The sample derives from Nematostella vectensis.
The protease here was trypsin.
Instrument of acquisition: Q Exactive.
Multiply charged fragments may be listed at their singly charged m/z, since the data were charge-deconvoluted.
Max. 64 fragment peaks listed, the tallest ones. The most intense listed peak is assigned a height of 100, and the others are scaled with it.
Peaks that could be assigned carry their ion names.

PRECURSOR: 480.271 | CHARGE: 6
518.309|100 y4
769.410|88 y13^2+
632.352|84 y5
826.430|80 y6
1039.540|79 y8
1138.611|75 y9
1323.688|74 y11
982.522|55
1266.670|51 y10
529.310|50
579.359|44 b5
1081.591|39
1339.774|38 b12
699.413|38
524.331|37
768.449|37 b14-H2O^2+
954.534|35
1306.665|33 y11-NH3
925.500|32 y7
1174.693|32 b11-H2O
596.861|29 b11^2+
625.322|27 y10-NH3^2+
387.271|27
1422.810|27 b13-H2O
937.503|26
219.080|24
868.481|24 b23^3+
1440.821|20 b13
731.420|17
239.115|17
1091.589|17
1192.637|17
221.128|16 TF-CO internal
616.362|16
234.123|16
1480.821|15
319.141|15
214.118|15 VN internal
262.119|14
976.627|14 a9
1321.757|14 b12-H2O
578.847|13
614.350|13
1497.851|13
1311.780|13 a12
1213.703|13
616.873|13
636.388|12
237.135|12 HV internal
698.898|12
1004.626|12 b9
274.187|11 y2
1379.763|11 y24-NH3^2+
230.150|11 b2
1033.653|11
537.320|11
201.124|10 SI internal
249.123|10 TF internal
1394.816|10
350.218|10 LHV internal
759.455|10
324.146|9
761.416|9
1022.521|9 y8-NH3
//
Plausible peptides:
- TKLHVKPSISTFTLGQVNVH(cam)NPFVR	fairly high, 90%
PTMs: carbamidomethylation on H20; Monoisotopic mass: 2875.5821 Da; Share of listed intensity explained: 65%; Bonds covered: 15 of 24; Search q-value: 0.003; Protein match: Vitellogenin (NEMVEDRAFT_v1g205229, A7S177); Residues: 954-978; Neutral mass: 2875.582 Da